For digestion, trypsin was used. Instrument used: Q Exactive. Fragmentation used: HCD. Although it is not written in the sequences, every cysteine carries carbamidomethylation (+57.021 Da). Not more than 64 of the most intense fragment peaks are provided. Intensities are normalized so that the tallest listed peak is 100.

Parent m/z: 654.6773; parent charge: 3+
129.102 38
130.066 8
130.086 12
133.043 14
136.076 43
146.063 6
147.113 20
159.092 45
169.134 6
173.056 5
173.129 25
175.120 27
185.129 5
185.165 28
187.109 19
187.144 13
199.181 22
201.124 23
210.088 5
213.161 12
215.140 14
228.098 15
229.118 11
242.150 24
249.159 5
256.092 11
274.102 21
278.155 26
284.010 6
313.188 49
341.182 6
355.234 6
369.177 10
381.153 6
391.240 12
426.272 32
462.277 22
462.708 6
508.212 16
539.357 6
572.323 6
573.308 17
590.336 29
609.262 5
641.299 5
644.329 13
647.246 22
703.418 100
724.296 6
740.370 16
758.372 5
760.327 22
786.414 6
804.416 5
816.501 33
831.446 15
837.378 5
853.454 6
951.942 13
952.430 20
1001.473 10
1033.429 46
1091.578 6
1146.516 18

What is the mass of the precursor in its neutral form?
Subtract 1.00728 from the m/z and multiply the result by 3: 1961.010 Da.

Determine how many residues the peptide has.
17 residues long.

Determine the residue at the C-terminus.
Lysine, written K.

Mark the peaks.
y1 +K at 147.11; y2 +M at 278.16; y3 +I at 391.24; y4 +A at 462.28; y5 +Q at 590.34; y6 +I at 703.42; y7 +I at 816.50; b2 +DG at 173.06; b3 +T at 274.10; b6 +IKE at 644.33; b7 +N at 758.37; b9 +CD at 1033.43; b10 +L at 1146.52; y1-H2O at 129.10; y1-NH3 at 130.09; y5-NH3 at 573.31; b3-H2O at 256.09; b4-H2O at 369.18; b9-H2O++ at 508.21; internal-IQA at 313.19; internal-IIQ at 355.23; internal-IIQA at 426.27; imm C(cam) at 133.04

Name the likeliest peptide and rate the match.
1. DGTIKENCDLIIQAIMK	99%

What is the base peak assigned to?
The identity of the m/z 703.418 peak is y6: the last 6 residues (IQAIMK), charge 1+.

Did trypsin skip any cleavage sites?
Total missed: 1 (after K5).